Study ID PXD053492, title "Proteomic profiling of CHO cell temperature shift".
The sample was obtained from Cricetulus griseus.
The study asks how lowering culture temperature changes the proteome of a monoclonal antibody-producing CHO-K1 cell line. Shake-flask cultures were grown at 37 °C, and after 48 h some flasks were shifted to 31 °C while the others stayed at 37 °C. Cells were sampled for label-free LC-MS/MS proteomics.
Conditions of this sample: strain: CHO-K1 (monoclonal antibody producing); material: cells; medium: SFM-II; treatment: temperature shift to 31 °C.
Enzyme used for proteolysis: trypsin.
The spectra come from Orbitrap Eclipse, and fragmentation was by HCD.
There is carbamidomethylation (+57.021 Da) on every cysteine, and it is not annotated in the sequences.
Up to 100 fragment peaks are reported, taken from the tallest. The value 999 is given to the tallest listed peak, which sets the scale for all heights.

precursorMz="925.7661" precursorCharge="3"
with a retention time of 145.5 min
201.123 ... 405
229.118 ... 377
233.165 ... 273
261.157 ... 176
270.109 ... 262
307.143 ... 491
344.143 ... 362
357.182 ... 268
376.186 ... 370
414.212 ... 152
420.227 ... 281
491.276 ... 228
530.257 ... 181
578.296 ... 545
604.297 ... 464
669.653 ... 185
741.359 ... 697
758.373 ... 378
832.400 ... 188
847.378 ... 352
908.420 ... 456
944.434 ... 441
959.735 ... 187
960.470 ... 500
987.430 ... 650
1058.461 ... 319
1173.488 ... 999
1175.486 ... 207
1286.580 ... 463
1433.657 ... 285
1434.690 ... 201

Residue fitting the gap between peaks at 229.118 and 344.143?
The distance between the peaks is 115.025, which fits the residue mass of aspartate (D), 115.027.

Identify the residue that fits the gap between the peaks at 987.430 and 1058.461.
The residue mass of alanine (A) is 71.037, which matches the gap of 71.031.

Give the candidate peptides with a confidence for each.
DLDFLQDIPDGLFLDADMYSALCK (99%)

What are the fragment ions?
1173.488 y10; 741.359 y6; 987.430 y8; 578.296 y5; 960.470 b8; 307.143 y2; 604.297 b5; 1286.580 y11; 908.420 y16++; 201.123 a2; 229.118 b2; 376.186 LDF internal; 344.143 b3; 847.378 b7; 1058.461 y9; 420.227 y3; 233.165 FL-CO internal; 270.109 PDG internal; 530.257 PDGLF internal; 261.157 FL internal

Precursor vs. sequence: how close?
Expected m/z 925.7679; deviation -2.0 ppm.

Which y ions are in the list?
y2, y3, y5, y6, y8, y9, y10, y11 and y16.

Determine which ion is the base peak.
The ion y10 accounts for m/z 1173.488: the last 10 residues (DADMYSALCK), charge 1+.

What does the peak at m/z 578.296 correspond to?
The identity of the m/z 578.296 peak is y5: the last 5 residues (SALCK), charge 1+.